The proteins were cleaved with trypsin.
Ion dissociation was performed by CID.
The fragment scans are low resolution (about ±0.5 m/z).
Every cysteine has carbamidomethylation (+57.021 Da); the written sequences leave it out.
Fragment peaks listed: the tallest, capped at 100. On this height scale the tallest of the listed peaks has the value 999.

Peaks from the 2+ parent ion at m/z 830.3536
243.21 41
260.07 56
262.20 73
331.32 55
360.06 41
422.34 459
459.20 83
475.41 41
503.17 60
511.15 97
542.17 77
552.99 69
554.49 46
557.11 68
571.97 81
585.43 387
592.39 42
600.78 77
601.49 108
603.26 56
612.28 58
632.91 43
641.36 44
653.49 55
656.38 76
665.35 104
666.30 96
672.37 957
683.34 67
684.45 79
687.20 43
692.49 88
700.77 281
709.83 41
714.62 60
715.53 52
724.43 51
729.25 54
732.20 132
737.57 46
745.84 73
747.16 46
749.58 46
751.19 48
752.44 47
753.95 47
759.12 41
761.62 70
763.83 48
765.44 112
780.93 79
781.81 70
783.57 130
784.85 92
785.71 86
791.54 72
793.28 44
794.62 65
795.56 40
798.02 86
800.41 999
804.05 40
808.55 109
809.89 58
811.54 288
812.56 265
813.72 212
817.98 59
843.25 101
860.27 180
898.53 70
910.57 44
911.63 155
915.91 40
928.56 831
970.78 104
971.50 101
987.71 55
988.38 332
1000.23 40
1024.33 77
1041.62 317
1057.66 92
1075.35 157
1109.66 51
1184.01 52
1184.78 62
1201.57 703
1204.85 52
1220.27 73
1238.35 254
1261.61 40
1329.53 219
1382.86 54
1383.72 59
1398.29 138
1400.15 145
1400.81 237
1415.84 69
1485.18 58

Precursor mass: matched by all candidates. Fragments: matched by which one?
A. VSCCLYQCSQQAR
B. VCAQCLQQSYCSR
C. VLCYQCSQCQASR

It's B: VCAQCLQQSYCSR. The matched b and y ions number 6 for A, 24 for B and 7 for C.

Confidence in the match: near certain
Labelled peaks: 800.41 is y6, 672.37 is y5, 928.56 is y7, 1201.57 is y9, 422.34 is y3, 585.43 is y4, 988.38 is b8, 1041.62 is y8, 700.77 is y11++, 1238.35 is b10, 1400.81 is y11, 1329.53 is y10, 860.27 is b7, 1075.35 is b9, 732.20 is b6, 601.49 is y9++, 665.35 is y10++, 971.50 is b8-NH3, 843.25 is b7-NH3, 1057.66 is b9-H2O, 459.20 is b4, 262.20 is y2, 260.07 is b2, 331.32 is b3